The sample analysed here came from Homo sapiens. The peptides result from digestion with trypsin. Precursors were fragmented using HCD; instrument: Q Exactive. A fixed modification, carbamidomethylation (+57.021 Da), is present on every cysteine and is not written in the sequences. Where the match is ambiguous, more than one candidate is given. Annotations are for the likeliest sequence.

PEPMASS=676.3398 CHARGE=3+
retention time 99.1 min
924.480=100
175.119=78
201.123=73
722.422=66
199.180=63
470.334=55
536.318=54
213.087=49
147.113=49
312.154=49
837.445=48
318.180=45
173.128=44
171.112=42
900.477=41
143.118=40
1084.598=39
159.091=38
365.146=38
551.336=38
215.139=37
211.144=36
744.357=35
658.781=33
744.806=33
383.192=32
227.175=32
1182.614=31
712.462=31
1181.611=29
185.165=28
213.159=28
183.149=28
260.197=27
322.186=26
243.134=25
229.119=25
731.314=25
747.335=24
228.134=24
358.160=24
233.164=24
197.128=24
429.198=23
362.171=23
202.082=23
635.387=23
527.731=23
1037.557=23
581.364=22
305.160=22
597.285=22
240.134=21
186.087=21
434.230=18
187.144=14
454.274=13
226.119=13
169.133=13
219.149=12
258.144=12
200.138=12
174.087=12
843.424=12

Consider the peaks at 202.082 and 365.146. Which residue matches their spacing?
The gap comes to 163.064. The residue that fits is tyrosine (Y), residue mass 163.063.

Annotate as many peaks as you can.
y1 +R = 175.12; y2 +F = 322.19; y4 +TI = 536.32; y5 +V = 635.39; y6 +S = 722.42; y7 +D = 837.45; y8 +S = 924.48; y9 +L = 1037.56; y11 +GS = 1181.61; b2 +NS = 202.08; b3 +Y = 365.15; b7 = 747.34; y2-NH3 = 305.16; a2 = 174.09; internal AVG = 228.13; internal GSL-H2O = 240.13; internal GSL = 258.14; internal PDV = 312.15; internal PDVA = 383.19; y11 iso1 = 1182.61

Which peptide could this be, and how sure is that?
NSYPDVAVGSLSDSVTIFR [near certain, 99%]

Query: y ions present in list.
y1, y2, y4, y5, y6, y7, y8, y9 and y11.